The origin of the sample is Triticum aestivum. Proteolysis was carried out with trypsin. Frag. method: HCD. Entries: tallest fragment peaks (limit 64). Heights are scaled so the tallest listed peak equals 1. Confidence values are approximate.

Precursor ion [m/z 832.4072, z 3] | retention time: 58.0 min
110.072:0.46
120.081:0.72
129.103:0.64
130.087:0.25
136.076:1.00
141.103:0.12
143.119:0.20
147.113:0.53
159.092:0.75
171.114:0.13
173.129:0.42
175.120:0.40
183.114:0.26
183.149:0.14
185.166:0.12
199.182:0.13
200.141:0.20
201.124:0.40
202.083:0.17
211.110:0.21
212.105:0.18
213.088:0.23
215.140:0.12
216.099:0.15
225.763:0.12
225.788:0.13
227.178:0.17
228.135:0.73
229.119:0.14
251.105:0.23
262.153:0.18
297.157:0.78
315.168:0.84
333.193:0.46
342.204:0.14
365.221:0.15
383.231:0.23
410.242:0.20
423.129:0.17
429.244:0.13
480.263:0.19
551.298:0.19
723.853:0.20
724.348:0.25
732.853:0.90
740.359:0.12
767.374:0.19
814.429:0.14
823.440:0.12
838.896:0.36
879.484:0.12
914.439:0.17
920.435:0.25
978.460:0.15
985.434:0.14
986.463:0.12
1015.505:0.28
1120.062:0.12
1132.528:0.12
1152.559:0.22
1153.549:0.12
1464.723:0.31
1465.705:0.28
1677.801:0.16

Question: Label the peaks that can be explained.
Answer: 147.113 [y1 +K], 333.193 [y2 +W], 480.263 [y3 +F], 551.298 [y4 +A], 767.374 [y6 +SE], 914.439 [y7 +F], 1015.505 [y8 +T], 1152.559 [y9 +H], 732.853 [y12^2+ +PNT], 838.896 [y14^2+ +PD], 920.435 [y15^2+ +Y], 228.135 [b2 +LN], 315.168 [b3 +S], 129.103 [y1-H2O], 130.087 [y1-NH3], 723.853 [y12-H2O^2+], 724.348 [y12-NH3^2+], 211.110 [b2-NH3], 297.157 [b3-H2O], 410.242 [b4-H2O], 200.141 [a2], 173.129 [int(SI-CO)], 183.114 [int(SI-H2O)], 199.182 [int(IL-CO)], 201.124 [int(SI)], 202.083 [int(NS)], 212.105 [int(PN)], 213.088 [int(PD)], 216.099 [int(NT)], 227.178 [int(IL)], 229.119 [int(LD)], 342.204 [int(ILD)], 110.072 [Imm-H], 120.081 [Imm-F], 136.076 [Imm-Y], 159.092 [Imm-W]

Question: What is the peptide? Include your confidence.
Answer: LNSILDYPDPNTHTFSEAFWK
Confidence in the match: 0.90

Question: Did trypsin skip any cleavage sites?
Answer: Zero.

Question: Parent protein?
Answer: Uncharacterized protein (LOC123168185, A0A3B6TEG3), residues 74 to 94 (shared; other genes: 4).